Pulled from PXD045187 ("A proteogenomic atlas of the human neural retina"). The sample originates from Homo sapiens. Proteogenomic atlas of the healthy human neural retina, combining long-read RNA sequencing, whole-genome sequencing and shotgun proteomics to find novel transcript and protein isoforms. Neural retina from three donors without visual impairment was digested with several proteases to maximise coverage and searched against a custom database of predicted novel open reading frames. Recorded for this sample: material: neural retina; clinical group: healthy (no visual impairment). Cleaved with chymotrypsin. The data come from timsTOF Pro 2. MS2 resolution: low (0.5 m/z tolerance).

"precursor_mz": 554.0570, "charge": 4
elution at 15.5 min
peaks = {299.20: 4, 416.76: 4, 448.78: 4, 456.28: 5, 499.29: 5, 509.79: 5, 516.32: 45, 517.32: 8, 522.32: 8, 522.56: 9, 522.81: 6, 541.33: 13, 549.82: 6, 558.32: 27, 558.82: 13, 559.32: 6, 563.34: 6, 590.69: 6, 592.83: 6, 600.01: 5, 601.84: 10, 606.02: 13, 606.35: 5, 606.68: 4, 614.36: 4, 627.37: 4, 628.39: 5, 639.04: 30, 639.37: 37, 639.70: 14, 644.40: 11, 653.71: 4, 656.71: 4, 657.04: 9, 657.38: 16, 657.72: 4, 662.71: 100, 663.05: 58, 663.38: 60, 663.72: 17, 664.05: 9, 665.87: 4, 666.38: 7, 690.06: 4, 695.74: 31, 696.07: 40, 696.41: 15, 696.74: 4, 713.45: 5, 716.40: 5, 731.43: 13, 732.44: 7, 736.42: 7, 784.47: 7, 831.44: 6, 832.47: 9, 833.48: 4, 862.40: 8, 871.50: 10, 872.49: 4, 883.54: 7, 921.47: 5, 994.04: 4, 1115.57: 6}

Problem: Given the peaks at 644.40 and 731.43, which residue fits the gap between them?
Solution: The match is serine (S): gap 87.03, residue mass 87.03.

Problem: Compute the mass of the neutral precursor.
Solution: Neutral mass = 4 × (m/z − 1.00728) = 2212.199 Da.

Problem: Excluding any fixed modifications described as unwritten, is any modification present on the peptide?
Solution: None.

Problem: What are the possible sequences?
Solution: GAVAVERVTKSPGETSKPRPF
Estimated probability: 99%
Not ruled out: none close

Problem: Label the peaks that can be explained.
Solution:
662.71  y18+++
516.32  y4
696.07  y19+++
639.37  y17+++
558.32  y10++
606.02  y16+++
731.43  y6
644.40  y5
601.84  y11++
657.04  y12-H2O++ or y18-H2O+++
832.47  y7
517.32  y4 isotope
883.54  b9
732.44  y6 isotope
1115.57  y10
716.40  y13++
665.87  y12++
299.20  b4
833.48  y7 isotope

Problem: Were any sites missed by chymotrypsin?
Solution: Missed cleavages: none.

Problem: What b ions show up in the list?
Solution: b4 and b9.